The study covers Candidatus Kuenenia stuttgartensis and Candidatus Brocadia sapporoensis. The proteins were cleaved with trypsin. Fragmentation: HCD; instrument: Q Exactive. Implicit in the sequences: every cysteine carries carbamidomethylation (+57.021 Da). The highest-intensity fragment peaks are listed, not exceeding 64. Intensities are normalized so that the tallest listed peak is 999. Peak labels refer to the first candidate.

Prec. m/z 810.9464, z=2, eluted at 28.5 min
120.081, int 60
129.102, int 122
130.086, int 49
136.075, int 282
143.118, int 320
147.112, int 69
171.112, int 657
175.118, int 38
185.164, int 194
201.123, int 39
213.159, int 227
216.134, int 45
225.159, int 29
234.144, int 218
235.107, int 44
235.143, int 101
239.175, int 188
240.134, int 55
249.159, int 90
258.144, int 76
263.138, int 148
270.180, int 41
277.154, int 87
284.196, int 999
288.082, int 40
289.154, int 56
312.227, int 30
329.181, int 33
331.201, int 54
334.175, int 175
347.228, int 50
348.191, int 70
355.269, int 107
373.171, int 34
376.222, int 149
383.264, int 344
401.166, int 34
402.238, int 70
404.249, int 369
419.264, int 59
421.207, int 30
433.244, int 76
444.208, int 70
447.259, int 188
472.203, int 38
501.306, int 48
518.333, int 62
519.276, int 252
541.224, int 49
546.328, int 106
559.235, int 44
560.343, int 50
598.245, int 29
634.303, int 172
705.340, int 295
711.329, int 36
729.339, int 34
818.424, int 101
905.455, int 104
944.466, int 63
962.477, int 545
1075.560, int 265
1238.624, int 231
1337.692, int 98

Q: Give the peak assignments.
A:
129.102 y1-H2O
130.086 y1-NH3
136.075 immonium Y
143.118 a2
147.112 y1
171.112 b2
185.164 int. VI-CO
201.123 int. SI
213.159 int. VI
216.134 y2-H2O
234.144 y2
235.143 int. VY-CO
240.134 int. LGS-H2O
249.159 int. YL-CO
258.144 int. LGS
263.138 int. VY
277.154 int. YL
284.196 b3
288.082 int. DDG
312.227 int. VIV
329.181 int. GSIA
334.175 int. YLG
347.228 y3
355.269 a4
373.171 int. DGLS
376.222 int. IVY
383.264 b4
401.166 int. DDGL
404.249 y4
421.207 int. YLGS
433.244 int. VYLG
518.333 a5
519.276 y5
546.328 b5
634.303 y6
705.340 y7
818.424 y8
905.455 y9
944.466 y10-H2O
962.477 y10
1075.560 y11
1238.624 y12
1337.692 y13

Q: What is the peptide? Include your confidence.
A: AVIVYLGSIADDGLSK [very high]

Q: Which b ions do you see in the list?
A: b2, b3, b4 and b5.

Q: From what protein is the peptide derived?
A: Hypothetical (Tetraheme) protein (KSMBR1_1463, Q1PZE9, Kuenenia stuttgartiensis), residues 115 to 130 (other genes whose proteins hold it: 1).

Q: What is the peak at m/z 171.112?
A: m/z 171.112 = b2; the first 2 residues (AV), charge 1+.